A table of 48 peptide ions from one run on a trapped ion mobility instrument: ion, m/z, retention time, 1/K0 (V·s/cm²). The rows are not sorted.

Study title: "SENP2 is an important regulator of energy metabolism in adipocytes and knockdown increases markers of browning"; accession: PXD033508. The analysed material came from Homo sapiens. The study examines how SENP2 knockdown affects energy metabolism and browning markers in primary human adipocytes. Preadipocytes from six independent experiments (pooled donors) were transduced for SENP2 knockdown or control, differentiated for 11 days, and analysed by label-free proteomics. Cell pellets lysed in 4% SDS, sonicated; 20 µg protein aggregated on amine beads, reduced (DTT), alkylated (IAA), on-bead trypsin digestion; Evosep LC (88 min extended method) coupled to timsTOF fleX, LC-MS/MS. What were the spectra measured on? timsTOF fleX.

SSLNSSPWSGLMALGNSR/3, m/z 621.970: 63.2 min, 1/K0 0.869
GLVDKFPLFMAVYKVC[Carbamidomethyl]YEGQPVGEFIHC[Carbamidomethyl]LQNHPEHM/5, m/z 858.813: 78.9 min, 1/K0 1.052
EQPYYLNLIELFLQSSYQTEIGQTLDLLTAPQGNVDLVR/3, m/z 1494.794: 81.8 min, 1/K0 1.254
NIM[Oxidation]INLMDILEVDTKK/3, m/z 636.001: 74.8 min, 1/K0 0.875
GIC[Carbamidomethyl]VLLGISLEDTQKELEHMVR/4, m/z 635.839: 79.3 min, 1/K0 0.865
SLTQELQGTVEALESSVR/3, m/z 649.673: 79.7 min, 1/K0 0.902
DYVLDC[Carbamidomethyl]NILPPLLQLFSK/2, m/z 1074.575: 81.0 min, 1/K0 1.209
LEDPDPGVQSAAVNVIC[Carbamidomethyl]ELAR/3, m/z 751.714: 74.4 min, 1/K0 0.892
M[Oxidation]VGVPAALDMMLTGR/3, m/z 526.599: 73.4 min, 1/K0 0.845
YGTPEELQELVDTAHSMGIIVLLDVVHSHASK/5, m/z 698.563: 80.3 min, 1/K0 0.904
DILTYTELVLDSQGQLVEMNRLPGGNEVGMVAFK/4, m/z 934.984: 79.9 min, 1/K0 1.098
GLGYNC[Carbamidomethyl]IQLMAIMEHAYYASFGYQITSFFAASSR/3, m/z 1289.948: 80.8 min, 1/K0 1.165
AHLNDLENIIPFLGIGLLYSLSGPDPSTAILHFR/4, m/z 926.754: 80.9 min, 1/K0 1.068
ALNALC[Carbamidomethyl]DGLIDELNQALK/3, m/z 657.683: 79.4 min, 1/K0 0.898
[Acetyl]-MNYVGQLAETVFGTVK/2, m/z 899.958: 81.6 min, 1/K0 1.164
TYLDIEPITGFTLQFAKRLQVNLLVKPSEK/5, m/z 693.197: 79.6 min, 1/K0 0.925
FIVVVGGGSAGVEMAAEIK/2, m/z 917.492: 82.6 min, 1/K0 1.079
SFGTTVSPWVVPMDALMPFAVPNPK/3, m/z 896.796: 80.3 min, 1/K0 1.085
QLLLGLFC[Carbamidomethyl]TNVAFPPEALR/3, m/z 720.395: 80.1 min, 1/K0 0.950
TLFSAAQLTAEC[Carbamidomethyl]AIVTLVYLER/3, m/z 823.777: 81.3 min, 1/K0 1.049
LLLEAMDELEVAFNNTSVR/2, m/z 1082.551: 80.0 min, 1/K0 1.309
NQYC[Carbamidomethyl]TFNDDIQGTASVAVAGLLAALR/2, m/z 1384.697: 80.7 min, 1/K0 1.364
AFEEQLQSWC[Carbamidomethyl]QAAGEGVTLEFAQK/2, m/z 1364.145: 71.0 min, 1/K0 1.315
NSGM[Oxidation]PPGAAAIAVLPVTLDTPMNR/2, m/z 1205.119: 61.4 min, 1/K0 1.253
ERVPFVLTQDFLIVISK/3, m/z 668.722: 79.5 min, 1/K0 0.844
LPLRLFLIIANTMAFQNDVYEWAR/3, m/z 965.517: 80.7 min, 1/K0 0.987
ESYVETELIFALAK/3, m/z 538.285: 75.7 min, 1/K0 0.810
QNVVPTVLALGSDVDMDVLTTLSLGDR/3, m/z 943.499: 80.9 min, 1/K0 1.121
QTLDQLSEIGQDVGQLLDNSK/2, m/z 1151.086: 79.1 min, 1/K0 1.255
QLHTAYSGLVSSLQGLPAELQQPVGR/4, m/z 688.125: 63.8 min, 1/K0 0.928
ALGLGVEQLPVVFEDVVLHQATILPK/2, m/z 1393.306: 80.3 min, 1/K0 1.418
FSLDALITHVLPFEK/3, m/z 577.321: 79.5 min, 1/K0 0.791
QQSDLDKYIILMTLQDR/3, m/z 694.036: 66.6 min, 1/K0 0.910
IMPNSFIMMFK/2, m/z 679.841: 74.0 min, 1/K0 0.922
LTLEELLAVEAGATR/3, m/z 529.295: 73.7 min, 1/K0 0.814
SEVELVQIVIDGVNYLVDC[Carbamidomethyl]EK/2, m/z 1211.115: 81.5 min, 1/K0 1.284
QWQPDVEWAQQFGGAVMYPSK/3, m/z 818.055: 67.8 min, 1/K0 1.013
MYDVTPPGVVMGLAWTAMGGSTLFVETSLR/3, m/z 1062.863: 81.7 min, 1/K0 1.197
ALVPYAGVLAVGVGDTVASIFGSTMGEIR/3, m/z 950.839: 81.7 min, 1/K0 1.065
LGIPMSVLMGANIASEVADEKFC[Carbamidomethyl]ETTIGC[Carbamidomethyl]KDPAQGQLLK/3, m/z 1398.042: 78.8 min, 1/K0 1.365
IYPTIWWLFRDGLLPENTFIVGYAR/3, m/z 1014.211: 80.3 min, 1/K0 1.027
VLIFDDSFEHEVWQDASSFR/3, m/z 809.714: 78.3 min, 1/K0 0.888
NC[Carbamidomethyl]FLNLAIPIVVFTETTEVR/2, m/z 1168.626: 80.8 min, 1/K0 1.294
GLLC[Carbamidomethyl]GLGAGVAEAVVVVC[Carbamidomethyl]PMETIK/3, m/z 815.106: 79.3 min, 1/K0 1.074
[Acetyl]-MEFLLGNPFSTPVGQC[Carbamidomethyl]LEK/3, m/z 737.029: 81.0 min, 1/K0 0.946
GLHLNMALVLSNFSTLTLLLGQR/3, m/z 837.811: 80.6 min, 1/K0 0.982
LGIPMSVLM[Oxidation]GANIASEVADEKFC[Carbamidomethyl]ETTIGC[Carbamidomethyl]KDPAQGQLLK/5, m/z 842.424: 75.4 min, 1/K0 1.004
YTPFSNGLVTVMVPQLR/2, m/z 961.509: 72.1 min, 1/K0 1.120